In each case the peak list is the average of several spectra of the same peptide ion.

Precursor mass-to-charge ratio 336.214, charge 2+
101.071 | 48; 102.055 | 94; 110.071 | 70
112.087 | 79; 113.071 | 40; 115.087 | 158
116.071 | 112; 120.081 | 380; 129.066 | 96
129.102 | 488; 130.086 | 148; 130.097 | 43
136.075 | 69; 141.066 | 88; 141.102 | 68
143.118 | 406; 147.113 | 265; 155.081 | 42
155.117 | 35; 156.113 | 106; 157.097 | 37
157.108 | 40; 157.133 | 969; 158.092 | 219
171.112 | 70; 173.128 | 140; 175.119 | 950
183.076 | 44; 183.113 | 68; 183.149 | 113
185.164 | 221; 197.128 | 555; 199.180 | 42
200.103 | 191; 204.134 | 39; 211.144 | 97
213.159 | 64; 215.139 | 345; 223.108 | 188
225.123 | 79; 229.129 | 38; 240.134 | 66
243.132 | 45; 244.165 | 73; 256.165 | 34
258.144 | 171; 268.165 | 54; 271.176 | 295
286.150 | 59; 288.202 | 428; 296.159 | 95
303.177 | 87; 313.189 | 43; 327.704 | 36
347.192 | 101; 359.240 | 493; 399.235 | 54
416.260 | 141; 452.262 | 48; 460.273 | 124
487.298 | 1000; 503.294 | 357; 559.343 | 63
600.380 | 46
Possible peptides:
1. AIALGAR (99%)
Modifications: none
Formula: C29H54N10O8
Intensity explained: 33%
Fragment ions:
| m/z | ion |
|---|---|
| 175.119 | y1 |
| 303.177 | y3 |
| 416.260 | y4 |
| 487.298 | y5 |
| 600.380 | y6 |
| 256.165 | b3 |
| 157.108 | y1-H2O |
| 158.092 | y1-NH3 |
| 229.129 | y2-NH3 |
| 286.150 | y3-NH3 |
| 399.235 | y4-NH3 |
| 157.133 | a2 |
| 313.189 | int ALGA |
| 112.087 | R-NH3 immonium |

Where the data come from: Sampled organism(s): Escherichia coli. Method used for fragmentation: HCD.